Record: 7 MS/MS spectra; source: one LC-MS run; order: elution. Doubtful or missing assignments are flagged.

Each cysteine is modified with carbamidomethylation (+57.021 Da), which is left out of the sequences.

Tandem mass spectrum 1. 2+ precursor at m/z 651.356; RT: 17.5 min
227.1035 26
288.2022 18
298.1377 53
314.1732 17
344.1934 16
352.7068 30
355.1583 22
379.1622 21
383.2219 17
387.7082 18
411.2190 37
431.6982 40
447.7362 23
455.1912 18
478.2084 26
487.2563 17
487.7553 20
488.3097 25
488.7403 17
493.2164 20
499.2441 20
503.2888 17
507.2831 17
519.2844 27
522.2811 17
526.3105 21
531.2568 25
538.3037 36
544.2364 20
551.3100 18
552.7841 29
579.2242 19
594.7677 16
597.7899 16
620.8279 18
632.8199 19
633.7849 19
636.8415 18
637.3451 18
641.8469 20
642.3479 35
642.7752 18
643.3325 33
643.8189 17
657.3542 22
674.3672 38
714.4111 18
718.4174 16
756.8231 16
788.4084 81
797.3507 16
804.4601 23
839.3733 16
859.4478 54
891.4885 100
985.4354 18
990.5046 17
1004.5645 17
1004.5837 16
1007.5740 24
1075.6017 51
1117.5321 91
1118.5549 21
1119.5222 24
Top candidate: (+26.02)-EAALSTALSEKR, very weak, 25%
Fragment matches:
227.1035 26 b2+
288.2022 18 ?
298.1377 53 b3+
314.1732 17 ?
344.1934 16 ?
352.7068 30 ?
355.1583 22 ?
379.1622 21 ?
383.2219 17 ?
387.7082 18 ?
411.2190 37 b4+
431.6982 40 ?
447.7362 23 ?
455.1912 18 ?
478.2084 26 ?
487.2563 17 ?
487.7553 20 ?
488.3097 25 ?
488.7403 17 ?
493.2164 20 ?
499.2441 20 ?
503.2888 17 ?
507.2831 17 ?
519.2844 27 y4+
522.2811 17 ?
526.3105 21 ?
531.2568 25 ?
538.3037 36 y10++
544.2364 20 ?
551.3100 18 ?
552.7841 29 ?
579.2242 19 ?
594.7677 16 ?
597.7899 16 ?
620.8279 18 ?
632.8199 19 ?
633.7849 19 ?
636.8415 18 ?
637.3451 18 ?
641.8469 20 ?
642.3479 35 p-H2O++
642.7752 18 ?
643.3325 33 ?
643.8189 17 ?
657.3542 22 ?
674.3672 38 ?
714.4111 18 ?
718.4174 16 ?
756.8231 16 ?
788.4084 81 ?
797.3507 16 ?
804.4601 23 y7+
839.3733 16 ?
859.4478 54 ?
891.4885 100 y8+
985.4354 18 ?
990.5046 17 ?
1004.5645 17 y9+
1004.5837 16 ?
1007.5740 24 ?
1075.6017 51 y10+
1117.5321 91 ?
1118.5549 21 ?
1119.5222 24 ?

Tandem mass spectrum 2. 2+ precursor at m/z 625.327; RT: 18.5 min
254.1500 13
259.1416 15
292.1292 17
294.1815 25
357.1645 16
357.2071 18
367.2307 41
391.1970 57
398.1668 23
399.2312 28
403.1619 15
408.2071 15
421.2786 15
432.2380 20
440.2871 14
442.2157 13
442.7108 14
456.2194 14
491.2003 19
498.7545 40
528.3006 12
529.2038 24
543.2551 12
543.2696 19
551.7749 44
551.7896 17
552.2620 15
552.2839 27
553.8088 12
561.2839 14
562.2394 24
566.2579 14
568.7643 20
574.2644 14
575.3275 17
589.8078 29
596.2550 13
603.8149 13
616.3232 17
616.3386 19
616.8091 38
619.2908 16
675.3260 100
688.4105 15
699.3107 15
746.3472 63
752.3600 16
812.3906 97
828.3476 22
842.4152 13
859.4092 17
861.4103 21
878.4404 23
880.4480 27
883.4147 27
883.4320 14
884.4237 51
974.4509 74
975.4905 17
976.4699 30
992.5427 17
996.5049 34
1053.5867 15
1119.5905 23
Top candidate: not identified

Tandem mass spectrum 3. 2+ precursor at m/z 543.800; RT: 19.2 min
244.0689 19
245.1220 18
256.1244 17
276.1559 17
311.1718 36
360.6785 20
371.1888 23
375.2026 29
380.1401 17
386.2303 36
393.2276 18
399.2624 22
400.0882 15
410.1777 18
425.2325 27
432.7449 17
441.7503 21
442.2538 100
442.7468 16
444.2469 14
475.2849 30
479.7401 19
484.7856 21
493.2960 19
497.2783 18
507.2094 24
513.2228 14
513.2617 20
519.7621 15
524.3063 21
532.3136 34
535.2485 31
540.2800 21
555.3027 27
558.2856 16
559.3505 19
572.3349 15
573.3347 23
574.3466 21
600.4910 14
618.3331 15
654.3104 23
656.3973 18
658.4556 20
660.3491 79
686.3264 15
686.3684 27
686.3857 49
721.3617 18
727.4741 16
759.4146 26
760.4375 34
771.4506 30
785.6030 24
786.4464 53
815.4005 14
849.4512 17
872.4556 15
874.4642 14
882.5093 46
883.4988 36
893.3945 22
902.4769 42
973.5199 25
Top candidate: GFPVNPNTLK, moderate, 80%
Fragment matches:
244.0689 19 ?
245.1220 18 ?
256.1244 17 ?
276.1559 17 ?
311.1718 36 ?
360.6785 20 ?
371.1888 23 ?
375.2026 29 ?
380.1401 17 ?
386.2303 36 ?
393.2276 18 y7++
399.2624 22 ?
400.0882 15 ?
410.1777 18 ?
425.2325 27 ?
432.7449 17 y8-H2O++
441.7503 21 y8++
442.2538 100 ?
442.7468 16 ?
444.2469 14 ?
475.2849 30 y4+
479.7401 19 ?
484.7856 21 ?
493.2960 19 ?
497.2783 18 ?
507.2094 24 ?
513.2228 14 ?
513.2617 20 ?
519.7621 15 ?
524.3063 21 ?
532.3136 34 ?
535.2485 31 ?
540.2800 21 ?
555.3027 27 y5-NH3+
558.2856 16 ?
559.3505 19 ?
572.3349 15 y5+
573.3347 23 ?
574.3466 21 ?
600.4910 14 ?
618.3331 15 ?
654.3104 23 ?
656.3973 18 ?
658.4556 20 ?
660.3491 79 ?
686.3264 15 ?
686.3684 27 ?
686.3857 49 y6+
721.3617 18 ?
727.4741 16 ?
759.4146 26 ?
760.4375 34 ?
771.4506 30 ?
785.6030 24 ?
786.4464 53 ?
815.4005 14 ?
849.4512 17 ?
872.4556 15 ?
874.4642 14 ?
882.5093 46 y8+
883.4988 36 ?
893.3945 22 ?
902.4769 42 ?
973.5199 25 ?

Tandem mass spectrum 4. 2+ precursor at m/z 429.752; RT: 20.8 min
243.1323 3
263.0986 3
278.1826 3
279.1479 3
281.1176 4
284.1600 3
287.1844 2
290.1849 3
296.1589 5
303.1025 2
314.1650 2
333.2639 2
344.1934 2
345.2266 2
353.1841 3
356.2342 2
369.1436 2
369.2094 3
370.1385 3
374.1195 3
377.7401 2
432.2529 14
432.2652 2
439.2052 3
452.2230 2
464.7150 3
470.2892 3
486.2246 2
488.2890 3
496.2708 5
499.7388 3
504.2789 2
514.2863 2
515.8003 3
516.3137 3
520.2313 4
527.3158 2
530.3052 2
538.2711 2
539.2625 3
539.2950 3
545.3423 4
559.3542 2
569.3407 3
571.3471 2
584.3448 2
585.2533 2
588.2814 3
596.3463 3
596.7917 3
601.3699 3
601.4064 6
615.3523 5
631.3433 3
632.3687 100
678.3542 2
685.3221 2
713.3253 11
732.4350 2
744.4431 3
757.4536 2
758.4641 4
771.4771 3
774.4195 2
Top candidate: (+26.02)-SISISVAR, moderate, 80%
Fragment matches:
243.1323 3 ?
263.0986 3 ?
278.1826 3 ?
279.1479 3 ?
281.1176 4 ?
284.1600 3 ?
287.1844 2 ?
290.1849 3 ?
296.1589 5 b3-H2O+
303.1025 2 ?
314.1650 2 b3+
333.2639 2 ?
344.1934 2 ?
345.2266 2 y3+
353.1841 3 ?
356.2342 2 ?
369.1436 2 ?
369.2094 3 ?
370.1385 3 ?
374.1195 3 ?
377.7401 2 ?
432.2529 14 y4+
432.2652 2 ?
439.2052 3 ?
452.2230 2 ?
464.7150 3 ?
470.2892 3 ?
486.2246 2 ?
488.2890 3 ?
496.2708 5 b5-H2O+
499.7388 3 ?
504.2789 2 ?
514.2863 2 b5+
515.8003 3 ?
516.3137 3 ?
520.2313 4 ?
527.3158 2 ?
530.3052 2 ?
538.2711 2 ?
539.2625 3 ?
539.2950 3 ?
545.3423 4 y5+
559.3542 2 ?
569.3407 3 ?
571.3471 2 ?
584.3448 2 ?
585.2533 2 ?
588.2814 3 ?
596.3463 3 ?
596.7917 3 ?
601.3699 3 ?
601.4064 6 ?
615.3523 5 y6-NH3+
631.3433 3 ?
632.3687 100 y6+
678.3542 2 ?
685.3221 2 ?
713.3253 11 ?
732.4350 2 ?
744.4431 3 ?
757.4536 2 ?
758.4641 4 ?
771.4771 3 ?
774.4195 2 ?

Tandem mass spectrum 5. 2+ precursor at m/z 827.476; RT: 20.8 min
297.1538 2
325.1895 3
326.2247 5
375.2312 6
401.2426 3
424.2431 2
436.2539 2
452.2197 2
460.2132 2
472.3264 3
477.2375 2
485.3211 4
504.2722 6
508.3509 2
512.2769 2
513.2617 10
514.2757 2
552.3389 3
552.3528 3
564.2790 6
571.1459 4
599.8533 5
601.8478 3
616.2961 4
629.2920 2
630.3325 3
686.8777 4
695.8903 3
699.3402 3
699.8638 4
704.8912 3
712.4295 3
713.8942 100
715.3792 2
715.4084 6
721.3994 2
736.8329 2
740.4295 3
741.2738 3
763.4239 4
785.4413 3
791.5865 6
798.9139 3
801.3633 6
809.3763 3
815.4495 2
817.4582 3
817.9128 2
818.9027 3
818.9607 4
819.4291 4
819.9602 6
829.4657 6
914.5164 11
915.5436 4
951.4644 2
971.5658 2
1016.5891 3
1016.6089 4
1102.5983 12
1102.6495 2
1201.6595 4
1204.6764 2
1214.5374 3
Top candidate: KVPQVSTPTLVEVSR(+14.02), weak, 55%; or KVPQVSTPTLVE(+14.02)VSR, very weak, 30%
The peaks do not settle the modification site.
Fragment matches for the leading candidate:
297.1538 2 ?
325.1895 3 ?
326.2247 5 ?
375.2312 6 y3+
401.2426 3 ?
424.2431 2 ?
436.2539 2 b4-NH3+
452.2197 2 ?
460.2132 2 ?
472.3264 3 ?
477.2375 2 ?
485.3211 4 ?
504.2722 6 y4+
508.3509 2 ?
512.2769 2 ?
513.2617 10 internal PQVST
514.2757 2 ?
552.3389 3 ?
552.3528 3 b5+
564.2790 6 ?
571.1459 4 ?
599.8533 5 ?
601.8478 3 ?
616.2961 4 ?
629.2920 2 ?
630.3325 3 ?
686.8777 4 ?
695.8903 3 ?
699.3402 3 ?
699.8638 4 ?
704.8912 3 y13-H2O++
712.4295 3 a7+
713.8942 100 y13++
715.3792 2 ?
715.4084 6 ?
721.3994 2 ?
736.8329 2 ?
740.4295 3 b7+
741.2738 3 ?
763.4239 4 y14++
785.4413 3 ?
791.5865 6 ?
798.9139 3 ?
801.3633 6 ?
809.3763 3 ?
815.4495 2 ?
817.4582 3 y7+
817.9128 2 ?
818.9027 3 ?
818.9607 4 p-NH3++
819.4291 4 ?
819.9602 6 ?
829.4657 6 ?
914.5164 11 y8+
915.5436 4 ?
951.4644 2 ?
971.5658 2 ?
1016.5891 3 ?
1016.6089 4 ?
1102.5983 12 y10+
1102.6495 2 ?
1201.6595 4 y11+
1204.6764 2 ?
1214.5374 3 ?

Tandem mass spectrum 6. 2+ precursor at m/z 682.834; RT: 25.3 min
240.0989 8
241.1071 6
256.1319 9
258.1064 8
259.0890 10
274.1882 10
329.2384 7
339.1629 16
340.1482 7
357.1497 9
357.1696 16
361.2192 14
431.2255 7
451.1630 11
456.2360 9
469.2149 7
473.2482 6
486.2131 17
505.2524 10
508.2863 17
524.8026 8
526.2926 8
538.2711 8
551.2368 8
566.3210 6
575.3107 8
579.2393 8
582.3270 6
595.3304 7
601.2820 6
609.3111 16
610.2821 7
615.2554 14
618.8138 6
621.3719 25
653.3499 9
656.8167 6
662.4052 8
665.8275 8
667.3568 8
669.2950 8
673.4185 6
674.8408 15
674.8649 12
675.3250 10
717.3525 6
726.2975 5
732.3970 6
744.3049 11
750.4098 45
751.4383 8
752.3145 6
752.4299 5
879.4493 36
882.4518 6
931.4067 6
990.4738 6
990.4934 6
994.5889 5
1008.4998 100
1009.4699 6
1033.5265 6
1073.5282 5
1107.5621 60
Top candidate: (+42.01)-SQVEEELFSVR, strong, 85%
PTMs: acetylation on the N-terminus
Share of listed intensity explained: 57%
Fragment matches:
240.0989 8 b2-H2O+
241.1071 6 ?
256.1319 9 ?
258.1064 8 b2+
259.0890 10 internal EE
274.1882 10 y2+
329.2384 7 ?
339.1629 16 b3-H2O+
340.1482 7 b3-NH3+
357.1497 9 ?
357.1696 16 ?
361.2192 14 y3+
431.2255 7 y7-H2O++
451.1630 11 ?
456.2360 9 ?
469.2149 7 ?
473.2482 6 ?
486.2131 17 b4+
505.2524 10 ?
508.2863 17 y4+
524.8026 8 ?
526.2926 8 ?
538.2711 8 ?
551.2368 8 ?
566.3210 6 ?
575.3107 8 ?
579.2393 8 ?
582.3270 6 ?
595.3304 7 ?
601.2820 6 ?
609.3111 16 y10-H2O++
610.2821 7 ?
615.2554 14 b5+
618.8138 6 ?
621.3719 25 y5+
653.3499 9 ?
656.8167 6 ?
662.4052 8 ?
665.8275 8 ?
667.3568 8 ?
669.2950 8 ?
673.4185 6 ?
674.8408 15 ?
674.8649 12 ?
675.3250 10 ?
717.3525 6 ?
726.2975 5 b6-H2O+
732.3970 6 y6-H2O+
744.3049 11 b6+
750.4098 45 y6+
751.4383 8 ?
752.3145 6 ?
752.4299 5 ?
879.4493 36 y7+
882.4518 6 ?
931.4067 6 ?
990.4738 6 ?
990.4934 6 y8-H2O+
994.5889 5 ?
1008.4998 100 y8+
1009.4699 6 ?
1033.5265 6 ?
1073.5282 5 ?
1107.5621 60 y9+

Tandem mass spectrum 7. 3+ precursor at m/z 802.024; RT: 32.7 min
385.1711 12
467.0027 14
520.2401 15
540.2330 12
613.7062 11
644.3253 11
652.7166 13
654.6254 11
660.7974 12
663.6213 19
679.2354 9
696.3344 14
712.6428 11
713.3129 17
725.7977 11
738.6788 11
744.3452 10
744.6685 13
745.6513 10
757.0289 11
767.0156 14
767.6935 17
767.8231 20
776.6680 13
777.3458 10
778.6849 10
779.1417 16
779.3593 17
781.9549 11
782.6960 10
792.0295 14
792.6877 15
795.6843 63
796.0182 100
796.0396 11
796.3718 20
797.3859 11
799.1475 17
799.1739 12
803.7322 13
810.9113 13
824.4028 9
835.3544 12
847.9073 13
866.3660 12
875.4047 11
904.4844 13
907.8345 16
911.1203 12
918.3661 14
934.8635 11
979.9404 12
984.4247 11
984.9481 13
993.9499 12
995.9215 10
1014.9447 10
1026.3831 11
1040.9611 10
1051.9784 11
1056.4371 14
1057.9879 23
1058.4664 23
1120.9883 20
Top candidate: not identified

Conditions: The biological material was derived from Homo sapiens. The sample: strain: HIEC-6; treatment: anti-Golm1 (GP73) antibody pull-down; extract: immunoprecipitation. Proteins were proteolysed with trypsin. The mass spectrometer was Bruker Daltonics timsTOF series.